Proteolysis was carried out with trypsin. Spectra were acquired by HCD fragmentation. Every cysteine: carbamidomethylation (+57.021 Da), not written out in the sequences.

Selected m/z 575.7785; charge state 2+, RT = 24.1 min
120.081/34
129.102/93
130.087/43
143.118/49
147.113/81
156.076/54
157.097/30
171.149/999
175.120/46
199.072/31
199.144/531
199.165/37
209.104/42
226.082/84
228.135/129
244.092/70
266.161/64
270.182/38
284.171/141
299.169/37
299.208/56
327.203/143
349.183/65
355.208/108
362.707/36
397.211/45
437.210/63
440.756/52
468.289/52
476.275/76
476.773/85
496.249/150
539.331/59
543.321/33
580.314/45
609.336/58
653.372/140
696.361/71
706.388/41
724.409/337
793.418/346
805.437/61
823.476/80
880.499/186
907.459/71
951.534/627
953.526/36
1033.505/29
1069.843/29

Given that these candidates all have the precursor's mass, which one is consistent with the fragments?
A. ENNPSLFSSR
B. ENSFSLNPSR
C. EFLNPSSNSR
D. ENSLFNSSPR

ENNPSLFSSR, choice A. b and y ions matched in the spectrum: 9 for A, 3 for B, 1 for C and 3 for D.

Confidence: 0.99
Identified fragments: 175.12 -> y1; 349.18 -> y3; 496.25 -> y4; 609.34 -> y5; 696.36 -> y6; 793.42 -> y7; 397.21 -> y7^2; 907.46 -> y8; 244.09 -> b2; 226.08 -> b2-18; 120.08 -> Imm-F
Looks chimeric with: VVAGVANALAHK (2+, m/z 575.34): 147.11 -> y1; 199.14 -> b2; 270.18 -> b3; 284.17 -> y2; 327.20 -> b4; 355.21 -> y3; 468.29 -> y4; 539.33 -> y5; 653.37 -> y6; 724.41 -> y7; 823.48 -> y8; 880.50 -> y9; 951.53 -> y10